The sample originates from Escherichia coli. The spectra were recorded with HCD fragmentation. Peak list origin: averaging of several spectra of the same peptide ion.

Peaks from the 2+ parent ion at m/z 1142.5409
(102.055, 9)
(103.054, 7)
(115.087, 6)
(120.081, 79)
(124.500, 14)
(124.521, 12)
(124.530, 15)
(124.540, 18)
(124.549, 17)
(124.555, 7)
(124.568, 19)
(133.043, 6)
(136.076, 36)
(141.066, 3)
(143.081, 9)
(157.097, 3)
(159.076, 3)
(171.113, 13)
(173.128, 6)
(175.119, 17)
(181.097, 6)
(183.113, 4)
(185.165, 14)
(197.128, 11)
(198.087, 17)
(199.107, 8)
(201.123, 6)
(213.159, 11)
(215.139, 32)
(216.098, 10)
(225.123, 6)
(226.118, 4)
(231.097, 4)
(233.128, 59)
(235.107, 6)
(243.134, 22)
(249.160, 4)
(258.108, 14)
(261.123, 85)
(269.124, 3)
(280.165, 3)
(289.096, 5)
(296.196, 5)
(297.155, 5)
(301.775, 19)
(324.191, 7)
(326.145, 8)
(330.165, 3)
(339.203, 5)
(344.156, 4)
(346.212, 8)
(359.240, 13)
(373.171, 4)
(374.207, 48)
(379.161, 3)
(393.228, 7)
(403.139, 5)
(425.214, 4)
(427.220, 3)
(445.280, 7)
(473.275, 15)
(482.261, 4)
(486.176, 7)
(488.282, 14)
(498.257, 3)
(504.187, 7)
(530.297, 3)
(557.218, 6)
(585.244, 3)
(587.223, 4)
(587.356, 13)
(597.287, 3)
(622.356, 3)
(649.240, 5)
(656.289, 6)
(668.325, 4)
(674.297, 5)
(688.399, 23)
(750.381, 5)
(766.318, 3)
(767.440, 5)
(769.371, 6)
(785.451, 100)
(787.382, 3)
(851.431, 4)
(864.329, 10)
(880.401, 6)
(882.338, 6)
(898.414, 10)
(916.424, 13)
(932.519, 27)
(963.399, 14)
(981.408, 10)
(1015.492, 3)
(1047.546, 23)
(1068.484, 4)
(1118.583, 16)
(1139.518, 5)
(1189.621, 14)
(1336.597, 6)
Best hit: ELVGTDAT(+79.97)EVAADFPTVEALR
Reliability: 0.65
Could also be: ELVGT(+79.97)DATEVAADFPTVEALR (prob. 0.35)
Positional isomers that this scan does not fully resolve.
Organism: Escherichia coli
Peak annotations, taking the likeliest candidate: 102.055 a_1 | 120.081 imm. F | 175.119 y_1 | 215.139 a_2 | 225.123 b_2-18 | 243.134 b_2 | 258.108 internal-AAD | 324.191 b_3-18 | 330.165 internal-TVE | 359.240 y_3 | 373.171 internal-VGTD | 427.220 internal-PTVE | 482.261 b_5-18 | 488.282 y_4 | 498.257 internal-PTVEA | 587.356 y_5 | 597.287 b_6-18 | 668.325 b_7-18 | 688.399 y_6 | 767.440 y_7-18 | 769.371 b_8-98 | 785.451 y_7 | 898.414 b_9-98 | 932.519 y_8 | 1047.546 y_9 | 1118.583 y_10 | 1189.621 y_11